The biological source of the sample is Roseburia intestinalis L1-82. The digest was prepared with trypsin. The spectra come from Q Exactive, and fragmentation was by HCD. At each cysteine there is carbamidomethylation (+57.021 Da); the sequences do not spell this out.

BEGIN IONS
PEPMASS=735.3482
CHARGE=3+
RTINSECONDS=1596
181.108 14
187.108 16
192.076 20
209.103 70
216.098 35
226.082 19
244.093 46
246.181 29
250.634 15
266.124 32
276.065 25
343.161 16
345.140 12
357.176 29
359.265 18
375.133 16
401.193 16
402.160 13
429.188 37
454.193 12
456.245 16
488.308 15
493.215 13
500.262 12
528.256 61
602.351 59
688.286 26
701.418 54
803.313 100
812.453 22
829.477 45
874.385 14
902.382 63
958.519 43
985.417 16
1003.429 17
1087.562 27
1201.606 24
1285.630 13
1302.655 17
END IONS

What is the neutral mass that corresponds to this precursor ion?
Taking the proton mass 1.00728 off the m/z and then multiplying by 3 gives 2203.023 Da.

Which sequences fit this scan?
AHGYVCDVTNEEQVNELVK (confidence 99%)

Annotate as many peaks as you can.
mz,ion
803.31,b_7
209.10,b_2
902.38,b_8
528.26,b_5
602.35,y_5
701.42,y_6
244.09,internal NE
829.48,y_7
958.52,y_8
429.19,b_4
216.10,internal TN
266.12,b_3
246.18,y_2
357.18,internal EQV
1087.56,y_9
688.29,b_6
276.07,internal CD
1201.61,y_10
812.45,y_7-NH3
226.08,internal NE-H2O
359.27,y_3
1302.66,y_11
1003.43,b_9
985.42,b_9-H2O
401.19,a_4
375.13,internal VCD
456.25,internal VNEL
343.16,internal VNE
488.31,y_4
874.39,a_8
181.11,a_2
493.22,b_9-H2O²⁺
402.16,b_7²⁺
1285.63,y_11-NH3
500.26,a_5
345.14,internal TNE

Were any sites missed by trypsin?
Zero.

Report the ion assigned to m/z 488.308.
m/z 488.308 is assigned as y_4, that is, the last 4 residues (ELVK), charge 1+.

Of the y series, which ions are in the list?
y2, y3, y4, y5, y6, y7, y8, y9, y10 and y11.

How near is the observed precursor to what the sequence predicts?
The mass error is +0.6 ppm, as the calculated m/z is 735.3478.